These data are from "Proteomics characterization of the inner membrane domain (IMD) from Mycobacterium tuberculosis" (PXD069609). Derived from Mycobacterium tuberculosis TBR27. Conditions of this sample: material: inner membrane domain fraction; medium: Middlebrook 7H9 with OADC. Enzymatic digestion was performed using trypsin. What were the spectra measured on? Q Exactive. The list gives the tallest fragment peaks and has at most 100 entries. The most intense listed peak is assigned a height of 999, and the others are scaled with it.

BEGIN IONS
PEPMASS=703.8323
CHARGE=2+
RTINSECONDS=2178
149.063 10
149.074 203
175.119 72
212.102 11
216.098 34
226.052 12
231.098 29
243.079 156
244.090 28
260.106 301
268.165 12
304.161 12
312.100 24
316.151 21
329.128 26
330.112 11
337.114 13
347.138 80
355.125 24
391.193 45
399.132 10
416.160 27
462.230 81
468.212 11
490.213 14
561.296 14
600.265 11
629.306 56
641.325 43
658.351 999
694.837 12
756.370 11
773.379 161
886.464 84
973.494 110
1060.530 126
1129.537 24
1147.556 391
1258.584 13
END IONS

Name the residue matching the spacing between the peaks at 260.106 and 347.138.
Subtraction gives 87.032, which matches the residue mass of serine (S) (87.032).

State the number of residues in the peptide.
13 residues.

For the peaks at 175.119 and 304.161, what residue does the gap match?
The step is 129.042; glutamate (E) has residue mass 129.043 and matches it.

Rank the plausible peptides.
{"MQSSSLDPVASER": "confident"}

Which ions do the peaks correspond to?
m/z 175.119: y1
m/z 304.161: y2
m/z 391.193: y3
m/z 462.230: y4
m/z 561.296: y5
m/z 658.351: y6
m/z 773.379: y7
m/z 886.464: y8
m/z 973.494: y9
m/z 1060.530: y10
m/z 1147.556: y11
m/z 260.106: b2
m/z 347.138: b3
m/z 641.325: y6-17
m/z 1129.537: y11-18
m/z 1258.584: y12-17
m/z 629.306: y12-18^2
m/z 243.079: b2-17
m/z 329.128: b3-18
m/z 330.112: b3-17
m/z 416.160: b4-18
m/z 216.098: QS internal
m/z 268.165: PVA internal
m/z 316.151: SLD internal

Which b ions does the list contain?
b2 and b3.

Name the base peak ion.
For m/z 658.351, the assignment is y6: the last 6 residues (PVASER), charge 1+.

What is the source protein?
Encapsulin nanocompartment protein Rv1762c (Rv1762c, O06797), residues 1 to 13.